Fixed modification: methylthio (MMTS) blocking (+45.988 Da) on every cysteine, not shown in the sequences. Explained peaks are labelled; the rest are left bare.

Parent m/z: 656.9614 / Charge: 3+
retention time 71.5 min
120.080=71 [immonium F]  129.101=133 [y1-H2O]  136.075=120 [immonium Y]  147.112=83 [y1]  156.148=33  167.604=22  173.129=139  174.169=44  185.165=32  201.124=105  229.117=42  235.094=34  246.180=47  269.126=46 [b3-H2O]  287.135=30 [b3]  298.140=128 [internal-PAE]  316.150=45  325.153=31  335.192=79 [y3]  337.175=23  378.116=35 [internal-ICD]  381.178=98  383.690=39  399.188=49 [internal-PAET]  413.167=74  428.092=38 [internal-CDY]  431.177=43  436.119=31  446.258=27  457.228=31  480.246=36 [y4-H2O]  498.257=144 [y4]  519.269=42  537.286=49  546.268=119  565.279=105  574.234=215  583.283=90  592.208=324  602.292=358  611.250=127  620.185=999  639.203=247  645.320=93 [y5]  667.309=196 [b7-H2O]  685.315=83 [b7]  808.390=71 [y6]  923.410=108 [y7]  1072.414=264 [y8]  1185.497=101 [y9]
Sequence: QSAPAETVICDYFYTSK
Estimated probability: 99%
Modified residues: only the fixed ones; Chemical formula: C87H129N19O29S2; Matched intensity: 35%; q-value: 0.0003; Protein match: Protein ZPS1 (ZPS1, Q12512); Precursor neutral mass: 1967.862 Da; Residues whose order the peaks leave open: Q1-A3, P4-T7, T15-S16

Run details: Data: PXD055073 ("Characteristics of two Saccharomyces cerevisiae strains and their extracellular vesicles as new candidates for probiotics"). The sample comes from Saccharomyces cerevisiae. The sample: material: extracellular vesicles. The protein sample was treated with trypsin for digestion. Measurements were performed with Q Exactive as the instrument.